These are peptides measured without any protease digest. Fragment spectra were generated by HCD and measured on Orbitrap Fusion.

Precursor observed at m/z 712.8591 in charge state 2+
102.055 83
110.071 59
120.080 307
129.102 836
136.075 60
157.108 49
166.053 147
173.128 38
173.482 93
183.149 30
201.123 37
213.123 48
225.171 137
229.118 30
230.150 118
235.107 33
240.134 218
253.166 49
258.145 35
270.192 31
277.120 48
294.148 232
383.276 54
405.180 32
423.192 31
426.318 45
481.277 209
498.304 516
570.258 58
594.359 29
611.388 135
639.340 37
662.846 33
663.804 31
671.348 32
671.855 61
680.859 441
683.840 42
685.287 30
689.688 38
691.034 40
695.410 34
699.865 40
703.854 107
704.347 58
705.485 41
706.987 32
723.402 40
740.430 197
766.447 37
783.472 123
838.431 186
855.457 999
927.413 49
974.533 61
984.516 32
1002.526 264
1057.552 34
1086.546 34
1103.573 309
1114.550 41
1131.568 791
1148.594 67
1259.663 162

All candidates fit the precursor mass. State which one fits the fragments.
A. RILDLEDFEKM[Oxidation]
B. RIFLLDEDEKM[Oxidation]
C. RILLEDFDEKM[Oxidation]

The answer is A.

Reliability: 99%
Identified fragments: 166.053 y1; 294.148 y2; 423.192 y3; 570.258 y4; 685.287 y5; 927.413 y7; 270.192 b2; 383.276 b3; 498.304 b4; 611.388 b5; 740.430 b6; 855.457 b7; 1002.526 b8; 1131.568 b9; 1259.663 b10; 230.150 y2-CH4SO; 277.120 y2-NH3; 405.180 y3-H2O; 253.166 b2-NH3; 481.277 b4-NH3; 594.359 b5-NH3; 723.402 b6-NH3; 838.431 b7-NH3; 984.516 b8-H2O; 1114.550 b9-NH3; 974.533 a8; 1103.573 a9; 680.859 precursor-CH4SO 2+; 703.854 precursor-H2O 2+; 704.347 precursor-NH3 2+; 201.123 LD-CO internal; 229.118 LD internal; 240.134 EK-H2O internal; 258.145 EK internal; 102.055 imm(E); 120.080 imm(F)